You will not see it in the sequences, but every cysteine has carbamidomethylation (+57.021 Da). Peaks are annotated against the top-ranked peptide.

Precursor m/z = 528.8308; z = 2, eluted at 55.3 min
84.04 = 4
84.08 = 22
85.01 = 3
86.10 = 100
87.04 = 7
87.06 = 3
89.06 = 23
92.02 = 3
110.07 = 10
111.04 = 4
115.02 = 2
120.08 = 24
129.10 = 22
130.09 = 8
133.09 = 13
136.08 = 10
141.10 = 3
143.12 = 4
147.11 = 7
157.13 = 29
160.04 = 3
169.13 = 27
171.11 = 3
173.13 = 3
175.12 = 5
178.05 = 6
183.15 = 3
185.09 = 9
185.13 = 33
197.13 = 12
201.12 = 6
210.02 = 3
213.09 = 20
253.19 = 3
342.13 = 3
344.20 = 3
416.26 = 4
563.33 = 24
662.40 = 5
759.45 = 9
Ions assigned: 175.12 [y1 +R]; 416.26 [y4 +ALG]; 563.33 [y5 +F]; 662.40 [y6 +V]; 759.45 [y7 +P]; 185.13 [b2 +AL]; 157.13 [a2]; 143.12 [internal LG-28]; 169.13 [internal PV-28]; 171.11 [internal LG]; 197.13 [internal PV]; 344.20 [internal PVF]; 86.10 [imm(L/I)]; 120.08 [imm(F)]
Plausible peptides:
1) ALIPVFALGR, 0.99
PTMs: none; Calculated mass: 1055.6492 Da; Matched intensity: 58%; Bond coverage: 6 of 9; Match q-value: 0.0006; Protein: Cleavage and polyadenylation specificity factor subunit 3 (cpsf3.S, A0A1L8G578); Protein's organism: Xenopus laevis

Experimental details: Sample: Xenopus laevis. Experimental condition: material: oocyte lysate, cross-linked, size-exclusion void-volume fractions; time: stage II oocyte. Digestion protease: trypsin. The spectra were recorded on Q Exactive.